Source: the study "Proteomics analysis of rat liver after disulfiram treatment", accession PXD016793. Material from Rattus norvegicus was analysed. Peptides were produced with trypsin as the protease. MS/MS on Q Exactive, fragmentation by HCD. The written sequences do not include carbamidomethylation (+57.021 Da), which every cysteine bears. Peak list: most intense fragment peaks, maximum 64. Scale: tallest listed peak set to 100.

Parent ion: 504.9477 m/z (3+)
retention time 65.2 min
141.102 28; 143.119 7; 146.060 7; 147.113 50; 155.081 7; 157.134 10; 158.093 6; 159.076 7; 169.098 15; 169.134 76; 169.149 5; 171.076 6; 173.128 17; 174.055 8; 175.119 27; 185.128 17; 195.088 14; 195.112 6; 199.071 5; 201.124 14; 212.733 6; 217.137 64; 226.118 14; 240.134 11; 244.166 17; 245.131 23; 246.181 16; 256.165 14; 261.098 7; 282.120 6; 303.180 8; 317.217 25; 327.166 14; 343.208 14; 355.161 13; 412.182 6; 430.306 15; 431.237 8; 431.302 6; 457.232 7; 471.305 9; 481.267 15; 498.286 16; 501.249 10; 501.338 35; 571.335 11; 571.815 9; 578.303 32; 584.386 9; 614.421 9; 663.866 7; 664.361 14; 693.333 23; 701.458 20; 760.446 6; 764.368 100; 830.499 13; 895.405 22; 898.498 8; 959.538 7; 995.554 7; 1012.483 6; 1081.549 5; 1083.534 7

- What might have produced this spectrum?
  APQEKEESLALAVK
Posterior probability: 0.99

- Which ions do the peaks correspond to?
  y1 (147.113), y2 (246.181), y3 (317.217), y4 (430.306), y5 (501.338), y6 (614.421), y7 (701.458), y8 (830.499), y9 (959.538), y13^3 (481.267), b2 (169.098), b9 (1012.483), b10 (1083.534), y12-18^2 (663.866), y12-17^2 (664.361), a2 (141.102), internal ALA (256.165), internal PQE (355.161)